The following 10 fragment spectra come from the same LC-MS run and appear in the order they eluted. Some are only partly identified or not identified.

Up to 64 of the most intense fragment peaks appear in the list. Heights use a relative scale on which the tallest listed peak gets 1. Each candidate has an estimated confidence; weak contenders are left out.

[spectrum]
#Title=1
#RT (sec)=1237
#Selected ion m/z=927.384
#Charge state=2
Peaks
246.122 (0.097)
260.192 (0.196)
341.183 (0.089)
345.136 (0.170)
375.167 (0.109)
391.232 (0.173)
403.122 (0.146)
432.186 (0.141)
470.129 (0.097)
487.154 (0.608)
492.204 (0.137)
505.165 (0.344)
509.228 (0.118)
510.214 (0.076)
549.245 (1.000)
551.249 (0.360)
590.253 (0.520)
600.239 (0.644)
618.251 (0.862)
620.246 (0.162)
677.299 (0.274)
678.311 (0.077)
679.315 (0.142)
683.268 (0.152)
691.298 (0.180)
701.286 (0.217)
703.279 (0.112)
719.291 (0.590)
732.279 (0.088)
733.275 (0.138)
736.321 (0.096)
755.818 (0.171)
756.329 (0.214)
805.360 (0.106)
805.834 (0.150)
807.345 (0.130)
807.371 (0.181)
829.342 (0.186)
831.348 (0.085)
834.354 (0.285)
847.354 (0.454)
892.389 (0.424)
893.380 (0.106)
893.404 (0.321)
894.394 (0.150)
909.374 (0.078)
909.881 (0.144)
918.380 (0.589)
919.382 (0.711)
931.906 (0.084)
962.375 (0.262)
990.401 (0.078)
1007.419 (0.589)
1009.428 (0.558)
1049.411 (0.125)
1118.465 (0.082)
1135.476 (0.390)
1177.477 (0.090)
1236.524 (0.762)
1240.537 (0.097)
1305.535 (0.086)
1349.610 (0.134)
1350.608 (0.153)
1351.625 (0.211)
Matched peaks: 260.19 = y2 | 893.38 = y7 | 1007.42 = y8 | 1135.48 = y9 | 1236.52 = y10 | 1349.61 = y11 | 805.83 = y13^2 | 834.35 = y14^2 | 345.14 = b4 | 505.17 = b5 | 618.25 = b6 | 719.29 = b7 | 847.35 = b8 | 549.25 = y4-18 | 990.40 = y8-17 | 487.15 = b5-18 | 600.24 = b6-18 | 701.29 = b7-18 | 829.34 = b8-18 | 590.25 = a6 | 691.30 = a7 | 918.38 = p-18^2 | 375.17 = int TC[Carbamidomethyl]I | 432.19 = int GTC[Carbamidomethyl]I | 1350.61 = y11 13C
Candidate peptides:
#1 GEGTC[Carbamidomethyl]ITQNSQ[Ammonia-loss]QC[Carbamidomethyl]M[Oxidation]LK [0.15]
#2 GEGTC[Carbamidomethyl]ITQN[Ammonia-loss]SQQC[Carbamidomethyl]M[Oxidation]LK [0.15]
#3 GEGTC[Carbamidomethyl]ITQNSQQ[Ammonia-loss]C[Carbamidomethyl]M[Oxidation]LK [0.05]
#4 other [0.65]

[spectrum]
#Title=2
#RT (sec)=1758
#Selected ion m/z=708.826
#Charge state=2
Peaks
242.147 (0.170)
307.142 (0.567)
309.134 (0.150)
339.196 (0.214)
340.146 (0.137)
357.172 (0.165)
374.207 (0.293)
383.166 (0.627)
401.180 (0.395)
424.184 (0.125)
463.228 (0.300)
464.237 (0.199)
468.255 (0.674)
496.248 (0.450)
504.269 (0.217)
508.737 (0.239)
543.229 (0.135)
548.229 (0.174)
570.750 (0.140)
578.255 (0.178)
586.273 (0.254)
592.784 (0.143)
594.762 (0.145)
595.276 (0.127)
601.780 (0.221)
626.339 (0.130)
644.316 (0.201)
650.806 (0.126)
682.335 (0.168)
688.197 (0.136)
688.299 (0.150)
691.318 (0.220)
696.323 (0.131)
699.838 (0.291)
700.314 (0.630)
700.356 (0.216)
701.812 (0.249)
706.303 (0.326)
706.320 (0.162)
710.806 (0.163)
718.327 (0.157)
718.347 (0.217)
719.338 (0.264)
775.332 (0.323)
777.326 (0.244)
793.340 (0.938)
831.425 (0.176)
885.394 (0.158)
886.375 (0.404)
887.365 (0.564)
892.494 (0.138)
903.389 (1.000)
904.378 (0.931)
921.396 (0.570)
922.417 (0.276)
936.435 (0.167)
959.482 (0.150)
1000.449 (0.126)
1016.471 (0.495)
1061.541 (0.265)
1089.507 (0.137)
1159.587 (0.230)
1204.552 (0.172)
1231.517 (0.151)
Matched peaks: 307.14 = y2 | 463.23 = y4 | 688.30 = y6 | 775.33 = y7 | 903.39 = y8 | 1016.47 = y9 | 508.74 = y9^2 | 601.78 = y10^2 | 401.18 = b3 | 886.38 = y8-17 | 383.17 = b3-18 | 496.25 = b4-18 | 700.31 = p-17^2
Candidate peptides:
#1 VDWLQSQN[Ammonia-loss]GVC[Carbamidomethyl]K [0.45]
#2 VDWLQSQ[Ammonia-loss]NGVC[Carbamidomethyl]K [0.30]
#3 other [0.25]

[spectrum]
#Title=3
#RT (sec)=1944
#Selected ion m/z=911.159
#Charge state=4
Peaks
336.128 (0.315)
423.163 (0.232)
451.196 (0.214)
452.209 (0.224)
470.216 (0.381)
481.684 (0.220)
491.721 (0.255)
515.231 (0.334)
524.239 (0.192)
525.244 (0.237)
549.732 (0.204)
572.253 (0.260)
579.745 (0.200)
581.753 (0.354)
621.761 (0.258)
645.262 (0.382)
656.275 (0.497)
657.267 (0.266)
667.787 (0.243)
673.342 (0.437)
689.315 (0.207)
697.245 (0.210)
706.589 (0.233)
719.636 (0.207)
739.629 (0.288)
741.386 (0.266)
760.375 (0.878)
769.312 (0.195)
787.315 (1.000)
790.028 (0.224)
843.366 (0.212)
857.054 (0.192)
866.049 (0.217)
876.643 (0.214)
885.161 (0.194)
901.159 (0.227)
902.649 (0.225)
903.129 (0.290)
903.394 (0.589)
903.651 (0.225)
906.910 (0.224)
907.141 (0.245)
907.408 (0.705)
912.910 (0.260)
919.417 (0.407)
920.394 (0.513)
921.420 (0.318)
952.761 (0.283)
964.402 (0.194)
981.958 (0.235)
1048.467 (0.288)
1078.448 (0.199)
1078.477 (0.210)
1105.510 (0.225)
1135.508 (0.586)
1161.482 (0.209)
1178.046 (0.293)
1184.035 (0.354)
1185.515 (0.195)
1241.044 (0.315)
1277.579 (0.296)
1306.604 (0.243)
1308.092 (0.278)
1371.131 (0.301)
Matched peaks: 919.42 = y8 | 524.24 = y9^2 | 656.28 = b6 | 787.32 = b7 | 645.26 = b11^2 | 1184.04 = b21^2 | 1241.04 = b22^2 | 673.34 = y6-17 | 741.39 = y7-18 | 515.23 = y9-18^2 | 572.25 = y10-18^2 | 1306.60 = y23-18^2 | 1371.13 = y24-17^2 | 769.31 = b7-18 | 906.91 = p-17^4
Candidate peptides:
#1 C[Carbamidomethyl]IHSSAMPQNYQDSLGHEVIVNNQC[Carbamidomethyl]S[Dehydrated]TNSLQK [0.15]
#2 C[Carbamidomethyl]IHSSAMPQNYQDSLGHEVIVNNQC[Carbamidomethyl]ST[Dehydrated]NSLQK [0.10]
#3 C[Carbamidomethyl]IHSSAMPQNYQDSLGHEVIVNNQC[Carbamidomethyl]STNS[Dehydrated]LQK [0.05]
#4 other [0.70]

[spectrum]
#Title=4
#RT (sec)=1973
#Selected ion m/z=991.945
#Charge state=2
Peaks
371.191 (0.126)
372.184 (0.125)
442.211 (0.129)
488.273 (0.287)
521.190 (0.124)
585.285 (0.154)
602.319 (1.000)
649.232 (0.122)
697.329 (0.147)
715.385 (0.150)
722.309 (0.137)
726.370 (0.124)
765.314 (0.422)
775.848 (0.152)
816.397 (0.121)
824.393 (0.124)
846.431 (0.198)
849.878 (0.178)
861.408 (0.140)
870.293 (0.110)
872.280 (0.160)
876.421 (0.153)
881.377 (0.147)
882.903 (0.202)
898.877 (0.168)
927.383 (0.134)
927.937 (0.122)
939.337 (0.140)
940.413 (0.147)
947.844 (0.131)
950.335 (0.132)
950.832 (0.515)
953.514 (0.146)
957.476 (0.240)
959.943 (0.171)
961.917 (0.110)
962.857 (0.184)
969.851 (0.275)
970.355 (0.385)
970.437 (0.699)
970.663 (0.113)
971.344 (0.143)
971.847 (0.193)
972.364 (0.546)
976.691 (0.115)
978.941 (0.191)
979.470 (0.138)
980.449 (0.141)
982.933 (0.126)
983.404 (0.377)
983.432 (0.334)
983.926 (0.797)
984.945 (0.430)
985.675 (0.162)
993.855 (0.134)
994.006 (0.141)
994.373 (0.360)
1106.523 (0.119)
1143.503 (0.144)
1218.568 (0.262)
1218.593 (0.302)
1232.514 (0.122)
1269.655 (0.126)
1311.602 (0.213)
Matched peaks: no assignments
Candidate peptides: none found

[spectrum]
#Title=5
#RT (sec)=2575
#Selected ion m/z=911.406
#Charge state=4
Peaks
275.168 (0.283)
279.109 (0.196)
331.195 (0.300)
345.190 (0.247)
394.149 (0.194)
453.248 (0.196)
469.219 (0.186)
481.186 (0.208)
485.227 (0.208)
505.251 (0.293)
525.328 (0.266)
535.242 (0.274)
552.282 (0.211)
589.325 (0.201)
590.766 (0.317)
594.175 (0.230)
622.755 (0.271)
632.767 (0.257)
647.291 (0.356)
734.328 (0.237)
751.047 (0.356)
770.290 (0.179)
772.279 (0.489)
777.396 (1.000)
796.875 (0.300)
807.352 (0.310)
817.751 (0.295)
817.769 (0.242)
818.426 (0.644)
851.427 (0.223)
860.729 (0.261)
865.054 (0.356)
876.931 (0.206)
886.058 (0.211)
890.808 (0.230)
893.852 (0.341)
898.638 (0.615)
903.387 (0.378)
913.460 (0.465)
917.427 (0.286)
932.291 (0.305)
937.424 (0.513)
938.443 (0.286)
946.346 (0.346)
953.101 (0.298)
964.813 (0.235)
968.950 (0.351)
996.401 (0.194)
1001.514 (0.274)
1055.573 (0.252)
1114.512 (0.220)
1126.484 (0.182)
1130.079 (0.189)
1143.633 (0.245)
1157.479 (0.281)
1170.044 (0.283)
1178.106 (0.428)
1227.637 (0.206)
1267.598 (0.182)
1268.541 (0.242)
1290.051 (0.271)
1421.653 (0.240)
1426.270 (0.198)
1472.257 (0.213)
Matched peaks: 275.17 = y2 | 589.33 = y5 | 777.40 = y7 | 937.42 = y8 | 469.22 = y8^2 | 647.29 = y11^2 | 1267.60 = y22^2 | 394.15 = b3 | 481.19 = b4 | 770.29 = b7
Candidate peptides:
#1 C[Pyro-carbamidomethyl]IHSSAMPQNYQDSLGHEVIVNNQC[Carbamidomethyl]STNSLQK [0.40]
#2 other [0.60]

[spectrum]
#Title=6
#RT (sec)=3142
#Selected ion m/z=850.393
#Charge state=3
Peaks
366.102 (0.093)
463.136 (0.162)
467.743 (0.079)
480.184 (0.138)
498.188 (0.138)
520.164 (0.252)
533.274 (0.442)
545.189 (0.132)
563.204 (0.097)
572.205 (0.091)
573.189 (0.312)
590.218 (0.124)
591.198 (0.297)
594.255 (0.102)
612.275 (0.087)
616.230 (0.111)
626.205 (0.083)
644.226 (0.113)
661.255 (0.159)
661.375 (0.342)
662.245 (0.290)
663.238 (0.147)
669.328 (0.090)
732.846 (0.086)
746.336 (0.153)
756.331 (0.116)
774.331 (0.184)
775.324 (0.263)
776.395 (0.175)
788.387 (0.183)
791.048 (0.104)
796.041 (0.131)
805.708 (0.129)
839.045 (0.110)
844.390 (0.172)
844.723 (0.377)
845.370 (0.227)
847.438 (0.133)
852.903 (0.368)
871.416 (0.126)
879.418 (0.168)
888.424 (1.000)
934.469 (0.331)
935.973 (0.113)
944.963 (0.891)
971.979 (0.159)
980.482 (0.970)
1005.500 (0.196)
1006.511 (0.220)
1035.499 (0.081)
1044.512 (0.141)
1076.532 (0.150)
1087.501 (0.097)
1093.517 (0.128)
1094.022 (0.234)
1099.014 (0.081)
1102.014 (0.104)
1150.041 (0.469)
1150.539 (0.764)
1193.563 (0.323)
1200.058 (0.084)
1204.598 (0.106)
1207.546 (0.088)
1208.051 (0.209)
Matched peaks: 533.27 = y4 | 661.38 = y5 | 776.40 = y6 | 847.44 = y7 | 934.47 = y8 | 467.74 = y8^2 | 1005.50 = y9 | 1076.53 = y10 | 1204.60 = y11 | 788.39 = y14^2 | 852.90 = y15^2 | 888.42 = y16^2 | 944.96 = y17^2 | 980.48 = y18^2 | 1044.51 = y20^2 | 1150.04 = y22^2 | 1193.56 = y23^2 | 796.04 = y23^3 | 590.22 = b6 | 661.26 = b7 | 774.33 = b8 | 845.37 = b9 | 1087.50 = b11 | 879.42 = y16-18^2 | 935.97 = y17-18^2 | 971.98 = y18-17^2 | 1035.50 = y20-18^2 | 572.21 = b6-18 | 573.19 = b6-17 | 644.23 = b7-17 | 756.33 = b8-18 | 746.34 = a8 | 844.39 = p-18^3 | 844.72 = p-17^3 | 1006.51 = y9 13C | 1150.54 = y22^2 13C
Candidate peptides:
#1 YSND[Dehydrated]GAALAELEEQAASADKPNFR [0.65]
#2 YS[Dehydrated]NDGAALAELEEQAASADKPNFR [0.20]
#3 other [0.15]

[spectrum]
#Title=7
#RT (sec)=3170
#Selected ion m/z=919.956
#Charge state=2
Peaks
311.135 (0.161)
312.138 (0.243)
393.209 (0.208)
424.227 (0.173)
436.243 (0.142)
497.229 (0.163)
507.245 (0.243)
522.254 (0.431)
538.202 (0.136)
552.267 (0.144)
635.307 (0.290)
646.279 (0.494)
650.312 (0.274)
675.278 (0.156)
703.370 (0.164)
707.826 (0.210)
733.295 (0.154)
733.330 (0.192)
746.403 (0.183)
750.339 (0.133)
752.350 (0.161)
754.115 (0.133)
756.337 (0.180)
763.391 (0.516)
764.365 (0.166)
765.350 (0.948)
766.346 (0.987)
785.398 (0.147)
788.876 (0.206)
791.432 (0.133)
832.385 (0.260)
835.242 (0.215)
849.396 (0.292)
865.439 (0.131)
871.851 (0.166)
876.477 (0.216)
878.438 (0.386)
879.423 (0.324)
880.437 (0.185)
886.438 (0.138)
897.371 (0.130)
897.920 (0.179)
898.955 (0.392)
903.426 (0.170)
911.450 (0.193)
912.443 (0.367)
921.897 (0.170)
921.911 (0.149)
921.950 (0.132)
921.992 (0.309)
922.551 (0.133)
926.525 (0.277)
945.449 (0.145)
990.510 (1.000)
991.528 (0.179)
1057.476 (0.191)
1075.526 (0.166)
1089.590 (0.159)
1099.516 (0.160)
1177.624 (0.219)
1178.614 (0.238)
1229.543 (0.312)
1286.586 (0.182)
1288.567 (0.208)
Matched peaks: 393.21 = y3 | 522.25 = y4 | 650.31 = y5 | 763.39 = y6 | 876.48 = y7 | 990.51 = y9 | 1089.59 = y10 | 750.34 = b7 | 849.40 = b8 | 926.53 = y9-64 | 646.28 = b6-17 | 733.30 = b7-17 | 832.39 = b8-17 | 945.45 = b10-18 | 911.45 = p-17^2
Candidate peptides:
#1 AAEK[Carbamyl]GYSVGGLLQEVM[Oxidation]K [0.35]
#2 other [0.65]

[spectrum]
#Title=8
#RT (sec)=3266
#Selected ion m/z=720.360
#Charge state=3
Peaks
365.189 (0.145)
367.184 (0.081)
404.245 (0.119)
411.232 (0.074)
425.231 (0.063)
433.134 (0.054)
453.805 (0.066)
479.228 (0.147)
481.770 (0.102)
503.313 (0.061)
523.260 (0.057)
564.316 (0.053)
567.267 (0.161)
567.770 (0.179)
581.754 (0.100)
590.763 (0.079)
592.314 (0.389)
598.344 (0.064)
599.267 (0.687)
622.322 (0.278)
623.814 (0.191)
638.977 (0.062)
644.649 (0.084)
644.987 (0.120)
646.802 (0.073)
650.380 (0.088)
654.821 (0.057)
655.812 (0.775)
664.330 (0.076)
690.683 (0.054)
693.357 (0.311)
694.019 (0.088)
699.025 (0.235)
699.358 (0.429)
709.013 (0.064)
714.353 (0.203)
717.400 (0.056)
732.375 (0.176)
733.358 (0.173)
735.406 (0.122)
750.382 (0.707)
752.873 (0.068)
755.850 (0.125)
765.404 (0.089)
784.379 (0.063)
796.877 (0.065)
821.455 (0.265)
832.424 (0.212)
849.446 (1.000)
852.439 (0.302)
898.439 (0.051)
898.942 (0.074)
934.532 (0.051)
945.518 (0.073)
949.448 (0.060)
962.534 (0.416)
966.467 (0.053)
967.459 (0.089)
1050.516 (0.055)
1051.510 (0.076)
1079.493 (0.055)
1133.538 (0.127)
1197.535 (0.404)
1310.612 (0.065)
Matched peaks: 404.25 = y4 | 503.31 = y5 | 650.38 = y6 | 765.40 = y7 | 852.44 = y8 | 967.46 = y9 | 1197.54 = y11 | 599.27 = y11^2 | 1310.61 = y12 | 655.81 = y12^2 | 784.38 = y15^2 | 966.47 = y18^2 | 644.65 = y18^3 | 365.19 = b3 | 479.23 = b4 | 592.31 = b5 | 693.36 = b6 | 750.38 = b7 | 849.45 = b8 | 425.23 = b8^2 | 962.53 = b9 | 481.77 = b9^2 | 949.45 = y9-18 | 1133.54 = y11-64 | 567.27 = y11-64^2 | 590.76 = y11-17^2 | 623.81 = y12-64^2 | 646.80 = y12-18^2 | 732.38 = b7-18 | 733.36 = b7-17 | 367.18 = b7-17^2 | 832.42 = b8-17 | 564.32 = a5 | 821.46 = a8 | 934.53 = a9 | 699.03 = p-64^3 | 714.35 = p-18^3 | 433.13 = int M[Oxidation]T[Dehydrated]DS | 567.77 = y11-64^2 13C | 644.99 = y18^3 13C | 699.36 = p-64^3 13C
Candidate peptides:
#1 NLHNITGVLM[Oxidation]T[Dehydrated]DSDFVSAVK [0.75]
#2 NLHNITGVLM[Oxidation]TD[Dehydrated]SDFVSAVK [0.10]

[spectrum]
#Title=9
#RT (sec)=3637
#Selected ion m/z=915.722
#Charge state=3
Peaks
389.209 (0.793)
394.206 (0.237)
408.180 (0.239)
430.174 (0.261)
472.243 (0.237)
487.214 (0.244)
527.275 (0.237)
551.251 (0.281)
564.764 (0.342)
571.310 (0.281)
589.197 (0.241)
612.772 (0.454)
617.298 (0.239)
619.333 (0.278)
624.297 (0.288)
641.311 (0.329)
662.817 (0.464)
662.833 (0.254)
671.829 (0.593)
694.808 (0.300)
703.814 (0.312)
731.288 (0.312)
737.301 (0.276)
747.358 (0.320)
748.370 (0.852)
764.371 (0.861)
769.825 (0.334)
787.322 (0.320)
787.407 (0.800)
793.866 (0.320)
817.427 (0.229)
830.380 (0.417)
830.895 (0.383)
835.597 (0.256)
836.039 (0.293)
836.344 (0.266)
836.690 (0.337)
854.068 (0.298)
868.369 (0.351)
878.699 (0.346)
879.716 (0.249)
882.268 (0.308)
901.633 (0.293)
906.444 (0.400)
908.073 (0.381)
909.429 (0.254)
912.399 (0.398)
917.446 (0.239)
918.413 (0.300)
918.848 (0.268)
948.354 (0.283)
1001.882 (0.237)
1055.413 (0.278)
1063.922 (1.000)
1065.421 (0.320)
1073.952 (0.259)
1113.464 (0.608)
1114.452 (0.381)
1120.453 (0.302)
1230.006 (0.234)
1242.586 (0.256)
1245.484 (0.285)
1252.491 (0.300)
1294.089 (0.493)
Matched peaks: 817.43 = y7 | 624.30 = y11^2 | 769.83 = y13^2 | 1063.92 = y18^2 | 1113.46 = y19^2 | 619.33 = b5 | 1055.41 = y18-17^2
Candidate peptides:
#1 LQFMVQGC[Carbamidomethyl]ENMC[Carbamidomethyl]PSMN[Deamidated]LFSHGTR [0.40]
#2 LQFMVQ[Deamidated]GC[Carbamidomethyl]ENMC[Carbamidomethyl]PSMNLFSHGTR [0.05]
#3 LQFMVQGC[Carbamidomethyl]EN[Deamidated]MC[Carbamidomethyl]PSMNLFSHGTR [0.05]
#4 other [0.50]

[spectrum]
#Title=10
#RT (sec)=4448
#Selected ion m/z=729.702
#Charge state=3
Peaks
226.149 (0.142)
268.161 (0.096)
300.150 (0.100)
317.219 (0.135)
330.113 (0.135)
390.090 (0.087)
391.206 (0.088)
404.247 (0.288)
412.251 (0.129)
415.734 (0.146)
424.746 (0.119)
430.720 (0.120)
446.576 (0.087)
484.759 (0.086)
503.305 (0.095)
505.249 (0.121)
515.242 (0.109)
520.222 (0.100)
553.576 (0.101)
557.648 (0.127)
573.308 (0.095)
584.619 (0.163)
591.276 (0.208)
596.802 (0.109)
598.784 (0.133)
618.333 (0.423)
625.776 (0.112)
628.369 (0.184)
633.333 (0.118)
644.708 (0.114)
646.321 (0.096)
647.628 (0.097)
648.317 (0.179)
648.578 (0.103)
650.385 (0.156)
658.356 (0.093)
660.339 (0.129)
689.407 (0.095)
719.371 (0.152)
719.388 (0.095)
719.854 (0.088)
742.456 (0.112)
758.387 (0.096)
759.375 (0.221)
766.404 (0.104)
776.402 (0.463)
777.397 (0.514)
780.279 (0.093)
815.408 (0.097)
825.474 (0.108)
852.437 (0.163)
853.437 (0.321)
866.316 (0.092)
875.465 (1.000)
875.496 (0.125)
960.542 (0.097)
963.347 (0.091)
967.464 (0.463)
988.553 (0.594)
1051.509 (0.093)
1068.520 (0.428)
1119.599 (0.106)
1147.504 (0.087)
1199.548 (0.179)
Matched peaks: 317.22 = y3 | 404.25 = y4 | 650.39 = y6 | 852.44 = y8 | 967.46 = y9 | 1068.52 = y10 | 1199.55 = y11 | 391.21 = b3 | 505.25 = b4 | 618.33 = b5 | 719.39 = b6 | 776.40 = b7 | 875.47 = b8 | 988.55 = b9 | 1119.60 = b10 | 1051.51 = y10-17 | 591.28 = y11-18^2 | 648.32 = y12-17^2 | 758.39 = b7-18 | 759.38 = b7-17
Candidate peptides:
#1 [Delta:H(2)C(2)]-NLHNITGVLMTDSDFVSAVK [0.85]
#2 other [0.15]
Mods: an acetaldehyde adduct on the N-terminus

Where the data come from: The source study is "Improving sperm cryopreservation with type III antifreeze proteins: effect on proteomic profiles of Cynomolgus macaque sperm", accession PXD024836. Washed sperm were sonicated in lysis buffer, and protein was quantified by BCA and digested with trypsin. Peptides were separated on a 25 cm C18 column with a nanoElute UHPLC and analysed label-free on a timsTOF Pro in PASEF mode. Recorded for this sample: organism: Macaca fascicularis; material: sperm. enzyme=trypsin. Recorded on timsTOF Pro.